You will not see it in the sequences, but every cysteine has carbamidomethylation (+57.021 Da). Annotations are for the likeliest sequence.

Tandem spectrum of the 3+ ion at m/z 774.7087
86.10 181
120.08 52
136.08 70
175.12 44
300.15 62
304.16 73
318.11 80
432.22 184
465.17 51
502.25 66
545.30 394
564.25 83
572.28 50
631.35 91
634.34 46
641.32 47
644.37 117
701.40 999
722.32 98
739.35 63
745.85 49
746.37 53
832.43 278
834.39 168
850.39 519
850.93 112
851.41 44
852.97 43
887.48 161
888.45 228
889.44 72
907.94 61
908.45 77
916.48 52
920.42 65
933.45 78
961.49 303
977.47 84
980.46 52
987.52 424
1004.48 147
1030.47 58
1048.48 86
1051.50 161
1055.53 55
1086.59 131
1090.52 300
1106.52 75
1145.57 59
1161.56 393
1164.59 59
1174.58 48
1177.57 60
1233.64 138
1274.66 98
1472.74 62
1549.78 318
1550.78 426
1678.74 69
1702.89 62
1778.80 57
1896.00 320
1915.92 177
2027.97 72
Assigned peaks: 175.12 y1 +R, 304.16 y2 +E, 432.22 y3 +Q, 545.30 y4 +L, 644.37 y5 +V, 701.40 y6 +G, 832.43 y7 +M, 961.49 y8 +E, 1090.52 y9 +E, 1274.66 y11 +LA, 1472.74 y13 +PT, 722.32 b7, 1048.48 b10 +QPT, 1161.56 b11 +L, 1678.74 b16, 572.28 y10-H2O(2+), 1030.47 b10-H2O, 318.11 int(EMG), 641.32 int(PTLAEE), 86.10 L/I immonium, 136.08 Y immonium
Putative peptide: M[+15.9949]PSAVGYQPTLAEEMGVLQER, probability 0.99
Modified residues: oxidation on M1; Mass error: +0.5 ppm; Cleavages seen: 13 of 20; Protein: ATP synthase subunit beta (atpD, Q3K441); Location: 260-280; Precursor neutral mass: 2321.104 Da; Order not fixed by the main ion series: M1-Y7, P9-T10

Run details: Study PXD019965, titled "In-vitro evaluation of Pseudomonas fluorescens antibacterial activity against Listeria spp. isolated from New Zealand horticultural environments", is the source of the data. Organism: Pseudomonas fluorescens. Experimental condition: material: cells; medium: BHI broth; time: 24 h growth; extract: whole-cell lysate, tryptic digest. The digest was prepared with trypsin. Recorded on TripleTOF 6600.